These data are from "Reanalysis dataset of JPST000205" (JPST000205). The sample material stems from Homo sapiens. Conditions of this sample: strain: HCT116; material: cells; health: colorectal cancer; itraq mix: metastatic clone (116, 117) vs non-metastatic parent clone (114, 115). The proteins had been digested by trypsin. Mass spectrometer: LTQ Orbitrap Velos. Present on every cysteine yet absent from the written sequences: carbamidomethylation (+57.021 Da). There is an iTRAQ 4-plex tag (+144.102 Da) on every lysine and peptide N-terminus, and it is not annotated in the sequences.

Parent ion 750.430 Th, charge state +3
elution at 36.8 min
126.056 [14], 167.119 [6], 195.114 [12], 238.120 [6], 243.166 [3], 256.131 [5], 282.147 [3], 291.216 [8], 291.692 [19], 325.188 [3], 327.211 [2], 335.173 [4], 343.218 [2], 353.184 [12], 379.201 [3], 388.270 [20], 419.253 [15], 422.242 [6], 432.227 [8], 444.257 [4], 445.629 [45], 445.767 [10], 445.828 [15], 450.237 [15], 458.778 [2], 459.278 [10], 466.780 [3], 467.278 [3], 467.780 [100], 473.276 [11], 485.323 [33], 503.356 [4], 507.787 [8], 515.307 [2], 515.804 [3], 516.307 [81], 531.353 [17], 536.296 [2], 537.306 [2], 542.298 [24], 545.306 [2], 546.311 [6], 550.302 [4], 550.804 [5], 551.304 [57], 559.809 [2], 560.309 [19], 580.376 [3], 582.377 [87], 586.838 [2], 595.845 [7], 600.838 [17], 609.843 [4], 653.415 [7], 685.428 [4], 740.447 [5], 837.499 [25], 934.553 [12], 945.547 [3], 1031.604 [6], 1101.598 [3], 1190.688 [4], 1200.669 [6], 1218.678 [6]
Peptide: NKPGPYSSVPPPSAPPPK (prob. 99%)
Modified residues: only the fixed ones
Backbone bonds with an ion: 13 of 17
Measured neutral mass: 2248.268 Da
Stretches of unproven order: N1-K2, P3-G4, P5-Y6
Identified fragments: 467.780 is y8 2+ | 582.377 is y4 | 516.307 is y9 2+ | 551.304 is b8-H2O 2+ | 485.323 is y3 | 837.499 is y7 | 388.270 is y2 | 560.309 is b8 2+ | 291.692 is y4 2+ | 531.353 is b2 | 600.838 is b9-H2O 2+ | 450.237 is internal PPPSA | 419.253 is y7 2+ | 195.114 is internal PP | 353.184 is internal PPSA | 934.553 is y8 | 473.276 is b6 2+ | 291.216 is y1 | 507.787 is b7-H2O 2+ | 653.415 is y5 | 1218.678 is b9 | 238.120 is internal PSA-H2O | 1200.669 is b9-H2O | 167.119 is internal PP-CO | 1031.604 is y9 | 256.131 is internal PSA | 740.447 is y6 | 609.843 is b9 2+ | 685.428 is b4 | 1190.688 is a9 | 503.356 is a2 | 243.166 is y3 2+ | 282.147 is internal PPS | 1101.598 is b8-H2O | 379.201 is internal PPPS | 945.547 is b6 | 458.778 is y8-H2O 2+ | 343.218 is b4 2+ | 327.211 is y5 2+